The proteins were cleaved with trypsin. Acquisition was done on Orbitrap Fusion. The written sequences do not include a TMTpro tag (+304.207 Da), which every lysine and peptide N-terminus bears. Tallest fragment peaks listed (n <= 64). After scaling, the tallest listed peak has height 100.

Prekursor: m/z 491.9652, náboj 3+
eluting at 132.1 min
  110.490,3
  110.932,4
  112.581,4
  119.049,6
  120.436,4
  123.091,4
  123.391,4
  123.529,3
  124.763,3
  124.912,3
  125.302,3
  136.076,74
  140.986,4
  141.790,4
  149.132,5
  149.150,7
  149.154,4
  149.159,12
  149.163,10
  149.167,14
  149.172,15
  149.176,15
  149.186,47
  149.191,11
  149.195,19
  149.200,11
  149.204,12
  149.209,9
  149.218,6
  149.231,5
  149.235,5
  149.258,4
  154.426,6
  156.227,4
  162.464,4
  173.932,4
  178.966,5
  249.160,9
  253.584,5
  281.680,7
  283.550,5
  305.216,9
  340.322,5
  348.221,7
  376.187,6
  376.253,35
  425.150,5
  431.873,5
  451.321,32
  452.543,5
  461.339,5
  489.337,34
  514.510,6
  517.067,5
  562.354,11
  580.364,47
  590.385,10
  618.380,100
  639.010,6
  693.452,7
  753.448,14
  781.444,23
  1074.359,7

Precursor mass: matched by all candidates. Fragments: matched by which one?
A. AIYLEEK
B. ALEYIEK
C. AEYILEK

B - ALEYIEK. Matched fragment ions of the b and y series: 4 for A, 7 for B and 5 for C.

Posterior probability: 98%
Fragment ions: 136.076 [imm. Y]; 281.680 [y2-18^2+]; 305.216 [intact tag]; 376.253 [b1]; 451.321 [y1]; 461.339 [a2]; 489.337 [b2]; 562.354 [y2-18]; 580.364 [y2]; 590.385 [a3]; 618.380 [b3]; 693.452 [y3]; 753.448 [a4]; 781.444 [b4]